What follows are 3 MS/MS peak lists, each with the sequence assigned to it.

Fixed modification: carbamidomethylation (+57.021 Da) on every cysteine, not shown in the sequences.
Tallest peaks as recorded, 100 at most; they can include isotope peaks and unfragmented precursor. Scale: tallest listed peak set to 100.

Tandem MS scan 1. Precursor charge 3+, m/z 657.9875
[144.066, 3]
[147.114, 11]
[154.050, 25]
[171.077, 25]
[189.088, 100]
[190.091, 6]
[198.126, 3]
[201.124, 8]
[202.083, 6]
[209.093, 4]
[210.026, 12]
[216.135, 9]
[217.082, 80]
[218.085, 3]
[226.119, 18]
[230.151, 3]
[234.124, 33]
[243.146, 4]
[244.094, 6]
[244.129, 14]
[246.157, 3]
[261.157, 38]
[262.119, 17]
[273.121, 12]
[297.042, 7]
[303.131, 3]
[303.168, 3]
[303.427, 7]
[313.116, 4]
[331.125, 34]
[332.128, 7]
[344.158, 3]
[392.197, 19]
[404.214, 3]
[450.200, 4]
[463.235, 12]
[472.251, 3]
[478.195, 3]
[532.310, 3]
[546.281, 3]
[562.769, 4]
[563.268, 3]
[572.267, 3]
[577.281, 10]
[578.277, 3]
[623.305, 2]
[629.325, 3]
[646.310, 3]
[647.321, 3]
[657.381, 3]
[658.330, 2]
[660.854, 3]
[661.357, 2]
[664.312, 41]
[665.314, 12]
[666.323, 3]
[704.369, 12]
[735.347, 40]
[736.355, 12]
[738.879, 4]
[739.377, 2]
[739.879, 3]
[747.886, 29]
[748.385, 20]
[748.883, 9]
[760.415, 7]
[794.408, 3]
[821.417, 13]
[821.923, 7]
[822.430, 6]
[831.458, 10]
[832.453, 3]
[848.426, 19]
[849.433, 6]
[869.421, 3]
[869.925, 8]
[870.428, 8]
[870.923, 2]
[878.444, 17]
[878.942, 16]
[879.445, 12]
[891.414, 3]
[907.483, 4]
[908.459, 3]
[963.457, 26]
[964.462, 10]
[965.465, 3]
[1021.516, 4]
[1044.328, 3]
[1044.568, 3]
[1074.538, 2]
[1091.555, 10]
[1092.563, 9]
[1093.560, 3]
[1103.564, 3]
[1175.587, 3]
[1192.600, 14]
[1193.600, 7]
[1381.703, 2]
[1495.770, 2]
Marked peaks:
- 147.114: y1
- 261.157: y2
- 392.197: y3
- 463.235: y4
- 577.281: y5
- 664.312: y6
- 735.347: y7
- 848.426: y8
- 963.457: y9
- 1091.555: y10
- 546.281: y10++
- 1192.600: y11
- 660.854: y12++
- 704.369: y13++
- 747.886: y14++
- 821.417: y15++
- 878.444: y16++
- 217.082: b2
- 331.125: b3
- 478.195: b4
- 562.769: b10++
- 243.146: y2-H2O
- 244.129: y2-NH3
- 1074.538: y10-NH3
- 1175.587: y11-NH3
- 738.879: y14-H2O++
- 869.925: y16-NH3++
- 313.116: b3-H2O
- 189.088: a2
- 303.131: a3
- 450.200: a4
- 198.126: internal SK-H2O
- 202.083: internal SN
- 216.135: internal SK
- 230.151: internal KT
- 234.124: internal NF-CO
- 244.094: internal EN
- 262.119: internal NF
- 273.121: internal ASN
- 303.168: internal SSK
- 344.158: internal ASNA
- 404.214: internal SSKT
- 190.091: a2 13C
- 218.085: b2 13C
- 332.128: b3 13C
- 563.268: b10++ 13C
- 661.357: y12++ 13C
- 665.314: y6 13C
- 736.355: y7 13C
- 739.377: y14-H2O++ 13C
- 739.879: y14-H2O++ 13C2
- 748.385: y14++ 13C
- 748.883: y14++ 13C2
- 821.923: y15++ 13C
- 822.430: y15++ 13C2
- 849.433: y8 13C
- 870.428: y16-NH3++ 13C
- 870.923: y16-NH3++ 13C2
- 878.942: y16++ 13C
- 879.445: y16++ 13C2
- 964.462: y9 13C
- 965.465: y9 13C2
- 1092.563: y10 13C
- 1093.560: y10 13C2
- 1193.600: y11 13C
Best candidate: SENFSSKTKDLASNAMNK
Certainty: 99%
Also possible: n/a
Explained intensity: 81% | Neutral mass: 1970.941 Da | Residues whose order the peaks leave open: S1-E2

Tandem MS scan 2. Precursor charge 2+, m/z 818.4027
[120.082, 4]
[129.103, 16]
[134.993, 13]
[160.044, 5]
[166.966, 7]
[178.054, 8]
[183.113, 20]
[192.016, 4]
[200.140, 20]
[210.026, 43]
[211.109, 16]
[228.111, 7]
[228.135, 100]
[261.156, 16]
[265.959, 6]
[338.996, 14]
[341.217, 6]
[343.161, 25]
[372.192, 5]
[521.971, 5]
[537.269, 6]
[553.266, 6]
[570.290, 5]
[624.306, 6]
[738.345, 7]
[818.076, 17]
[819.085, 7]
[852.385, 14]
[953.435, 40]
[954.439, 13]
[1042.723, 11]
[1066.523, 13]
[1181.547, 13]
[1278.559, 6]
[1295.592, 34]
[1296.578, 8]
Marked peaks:
- 261.156: y2
- 537.269: y4
- 624.306: y5
- 738.345: y6
- 852.385: y7
- 953.435: y8
- 1066.523: y9
- 1181.547: y10
- 1295.592: y11
- 228.135: b2
- 341.217: b3
- 570.290: b5
- 129.103: y1-H2O
- 372.192: y3-H2O
- 1278.559: y11-NH3
- 211.109: b2-NH3
- 553.266: b5-NH3
- 200.140: a2
- 343.161: internal IND
- 120.082: Imm-F
- 954.439: y8 13C
Best candidate: LNINDITNNSFENK
Certainty: 99%
Also possible: n/a
Explained intensity: 68% | Neutral mass: 1634.791 Da | Residues whose order the peaks leave open: L1-N2, F11-E12, N13-K14

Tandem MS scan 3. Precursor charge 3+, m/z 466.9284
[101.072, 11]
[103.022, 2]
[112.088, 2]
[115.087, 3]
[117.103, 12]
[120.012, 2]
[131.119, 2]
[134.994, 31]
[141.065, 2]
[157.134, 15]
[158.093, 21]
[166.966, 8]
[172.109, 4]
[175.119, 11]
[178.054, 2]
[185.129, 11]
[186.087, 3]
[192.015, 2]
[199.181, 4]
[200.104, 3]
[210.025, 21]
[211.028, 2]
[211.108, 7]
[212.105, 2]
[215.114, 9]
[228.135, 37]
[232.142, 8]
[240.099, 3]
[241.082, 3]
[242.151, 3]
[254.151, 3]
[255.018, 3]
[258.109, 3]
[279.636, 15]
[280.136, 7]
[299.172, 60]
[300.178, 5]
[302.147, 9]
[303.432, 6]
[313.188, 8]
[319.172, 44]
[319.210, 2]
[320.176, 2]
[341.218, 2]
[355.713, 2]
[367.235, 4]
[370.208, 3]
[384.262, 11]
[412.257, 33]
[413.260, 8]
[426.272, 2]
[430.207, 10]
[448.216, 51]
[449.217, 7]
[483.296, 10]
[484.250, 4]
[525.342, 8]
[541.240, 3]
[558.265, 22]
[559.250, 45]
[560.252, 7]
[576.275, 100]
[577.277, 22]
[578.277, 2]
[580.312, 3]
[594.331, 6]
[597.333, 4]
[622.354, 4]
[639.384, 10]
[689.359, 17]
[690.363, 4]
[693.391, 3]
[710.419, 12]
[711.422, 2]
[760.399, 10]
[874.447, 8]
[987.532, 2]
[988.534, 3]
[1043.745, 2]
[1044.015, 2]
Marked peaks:
- 175.119: y1
- 232.142: y2
- 319.172: y3
- 448.216: y4
- 576.275: y5
- 689.359: y6
- 760.399: y7
- 874.447: y8
- 987.532: y9
- 228.135: b2
- 299.172: b3
- 412.257: b4
- 525.342: b5
- 639.384: b6
- 710.419: b7
- 158.093: y1-NH3
- 215.114: y2-NH3
- 302.147: y3-NH3
- 430.207: y4-H2O
- 558.265: y5-H2O
- 559.250: y5-NH3
- 279.636: y5-H2O++
- 211.108: b2-NH3
- 622.354: b6-NH3
- 693.391: b7-NH3
- 384.262: a4
- 157.134: internal AI-CO
- 172.109: internal QA-CO
- 185.129: internal AI
- 186.087: internal NA
- 200.104: internal QA
- 240.099: internal QE-H2O
- 242.151: internal LQ
- 258.109: internal QE
- 313.188: internal QAI
- 341.218: internal IIN
- 426.272: internal QAII
- 101.072: Imm-Q
- 112.088: Imm-R-NH3
- 280.136: y5-H2O++ 13C
- 300.178: b3 13C
- 320.176: y3 13C
- 413.260: b4 13C
- 449.217: y4 13C
- 560.252: y5-NH3 13C
- 577.277: y5 13C
- 578.277: y5 13C2
- 690.363: y6 13C
- 711.422: b7 13C
- 988.534: y9 13C
Best candidate: VQAIINALQESGR
Certainty: 99%
Also possible: n/a
Explained intensity: 82% | Neutral mass: 1397.763 Da | Residues whose order the peaks leave open: V1-Q2

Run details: Protein digestion was performed with trypsin. Acquisition details: instrument Q Exactive HF, fragmentation HCD.